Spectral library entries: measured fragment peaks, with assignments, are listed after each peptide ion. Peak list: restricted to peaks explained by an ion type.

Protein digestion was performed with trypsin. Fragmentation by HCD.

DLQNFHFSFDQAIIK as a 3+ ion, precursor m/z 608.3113
- 187.1437,19 = y3 2+
- 199.1811,22 = internal II-CO
- 201.1239,100 = a2
- 227.1763,8 = internal II
- 229.1194,12 = b2
- 235.1095,6 = internal FS
- 243.1079,5 = internal QN
- 260.1975,15 = y2
- 285.1370,5 = internal FH
- 603.3206,9 = y10 2+
- 789.3967,17 = y13-NH3 2+
- 834.4673,5 = y7
- 921.5151,10 = y8
- 1068.5707,16 = y9
Confidence in the match: secure